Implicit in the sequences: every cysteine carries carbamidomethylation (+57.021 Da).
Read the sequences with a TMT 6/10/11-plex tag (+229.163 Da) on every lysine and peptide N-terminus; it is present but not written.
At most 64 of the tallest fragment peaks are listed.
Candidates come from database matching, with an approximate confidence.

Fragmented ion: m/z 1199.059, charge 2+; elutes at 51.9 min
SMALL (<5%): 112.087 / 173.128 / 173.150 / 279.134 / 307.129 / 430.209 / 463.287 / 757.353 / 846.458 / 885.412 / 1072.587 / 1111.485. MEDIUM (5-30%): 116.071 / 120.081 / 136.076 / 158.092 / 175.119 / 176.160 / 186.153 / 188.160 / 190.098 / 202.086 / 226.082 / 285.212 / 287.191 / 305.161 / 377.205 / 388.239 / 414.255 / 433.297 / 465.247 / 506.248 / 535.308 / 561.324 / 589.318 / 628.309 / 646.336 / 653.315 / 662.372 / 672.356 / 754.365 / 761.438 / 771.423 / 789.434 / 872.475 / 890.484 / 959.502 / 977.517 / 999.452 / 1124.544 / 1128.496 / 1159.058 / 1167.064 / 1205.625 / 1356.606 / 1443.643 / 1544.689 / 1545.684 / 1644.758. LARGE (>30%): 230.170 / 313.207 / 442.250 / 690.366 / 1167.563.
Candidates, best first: {"M(+15.99)EFTVTSLDENQEYE(+14.02)FR": "high"}
Modified residues: oxidation on M1 and methylation on E15 | Chemical formula: C102[13C]4H158N23[15N]O37S | From protein: Titin (Ttn, A2ASS6) | Protein's organism: Mus musculus | Measured neutral mass: 2396.103 Da | Order not fixed by the main ion series: L8-D9, E15-F16
Assignments:
230.170 intact tag
442.250 b2-CH4SO
690.366 b4-CH4SO
1167.563 precursor-CH4SO++ isotope
589.318 b3-CH4SO
175.119 y1
1128.496 y8
628.309 y4
789.434 b5-CH4SO
120.081 imm. F
1167.064 precursor-CH4SO++
999.452 y7
890.484 b6-CH4SO
1205.625 b9-CH4SO
305.161 y2-NH3
158.092 y1-NH3
1545.684 y12 isotope
1443.643 y11
506.248 b2
136.076 imm. Y
377.205 b1
465.247 y3
1544.689 y12
653.315 b3
754.365 b4
977.517 b7-CH4SO
1356.606 y10
885.412 y6
757.353 y5
112.087 imm. R-NH3

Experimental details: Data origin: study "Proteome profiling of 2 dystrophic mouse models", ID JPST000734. The material is from Mus musculus. Muscle cryosections lysed in SDS, filter-aided digestion with trypsin, TMT10plex labelling, IPG-IEF pH 3.7-4.9 peptide fractionation; nanoLC C18 with DMSO/formic acid gradient, Q Exactive data-dependent top-5 HCD. Conditions of this sample: strain: C57BL/6 background; material: tibialis anterior muscle; health: mixed: healthy and Duchenne muscular dystrophy models; time: 80 weeks of age; multiplexed genotypes: wild type, mdx, mdx52 (3 mice each); fraction: IEF fraction 16. The protease used was trypsin. Peptides were fragmented with HCD and the spectra were recorded on Q Exactive.